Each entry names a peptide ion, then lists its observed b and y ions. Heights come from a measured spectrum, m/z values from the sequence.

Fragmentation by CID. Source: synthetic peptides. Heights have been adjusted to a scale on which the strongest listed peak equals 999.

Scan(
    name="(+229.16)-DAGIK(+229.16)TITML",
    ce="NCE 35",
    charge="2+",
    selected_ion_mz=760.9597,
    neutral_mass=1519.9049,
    data={345.197: (280, "b1"), 416.234: (160, "b2"), 472.302: (200, "b5++"), 473.256: (110, "b3"), 522.826: (490, "b6++"), 579.368: (450, "b7++"), 586.340: (120, "b4"), 588.865: (20, "y9++"), 629.892: (999, "b8++"), 695.412: (480, "b9++"), 935.580: (140, "y6"), 943.598: (40, "b5"), 1044.645: (30, "b6"), 1048.664: (40, "y7"), 1105.685: (100, "y8"), 1157.729: (30, "b7"), 1176.722: (190, "y9"), 1258.777: (10, "b8")}
)

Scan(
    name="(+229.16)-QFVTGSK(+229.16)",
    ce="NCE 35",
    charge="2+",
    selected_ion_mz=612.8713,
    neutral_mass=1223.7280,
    data={358.229: (599, "b1"), 376.276: (250, "y1"), 463.308: (120, "y2"), 505.297: (679, "b2"), 520.329: (480, "y3"), 621.377: (669, "y4"), 705.413: (250, "b4"), 720.445: (579, "y5"), 762.435: (70, "b5"), 849.467: (120, "b6"), 867.514: (999, "y6")}
)

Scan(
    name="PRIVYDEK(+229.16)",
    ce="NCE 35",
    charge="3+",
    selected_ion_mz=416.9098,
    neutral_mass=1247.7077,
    data={127.584: (20, "b2++"), 188.642: (10, "y1++"), 233.660: (50, "b4++"), 253.163: (30, "y2++"), 254.161: (50, "b2"), 310.676: (160, "y3++"), 315.192: (170, "b5++"), 367.245: (90, "b3"), 372.706: (999, "b6++"), 376.276: (849, "y1"), 392.208: (210, "y4++"), 437.227: (420, "b7++"), 441.742: (10, "y5++"), 466.314: (400, "b4"), 498.284: (20, "y6++"), 505.318: (400, "y2"), 576.335: (20, "y7++"), 620.345: (200, "y3"), 629.377: (240, "b5"), 744.404: (140, "b6"), 783.409: (10, "y4")}
)

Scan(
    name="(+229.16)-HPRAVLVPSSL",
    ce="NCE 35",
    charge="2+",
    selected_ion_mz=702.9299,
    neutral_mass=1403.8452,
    data={219.134: (20, "y2"), 306.166: (20, "y3"), 367.229: (150, "b1"), 395.748: (40, "b5++"), 403.219: (360, "y4"), 452.290: (190, "b6++"), 502.287: (629, "y5"), 550.351: (120, "b8++"), 593.867: (160, "b9++"), 615.371: (10, "y6"), 620.383: (20, "b3"), 637.383: (250, "b10++"), 691.420: (10, "b4"), 790.489: (60, "b5"), 903.573: (150, "b6"), 1002.641: (999, "b7"), 1038.631: (350, "y10"), 1186.726: (10, "b9")}
)

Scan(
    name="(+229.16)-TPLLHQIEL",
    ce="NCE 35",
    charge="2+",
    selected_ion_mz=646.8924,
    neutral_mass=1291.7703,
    data={331.218: (40, "b1"), 396.252: (120, "b5++"), 460.282: (999, "b6++"), 502.287: (140, "y4"), 516.824: (739, "b7++"), 541.355: (60, "b3"), 581.345: (849, "b8++"), 639.346: (70, "y5"), 654.439: (150, "b4"), 752.430: (20, "y6"), 791.498: (190, "b5"), 919.556: (60, "b6"), 962.567: (30, "y8"), 1032.640: (10, "b7")}
)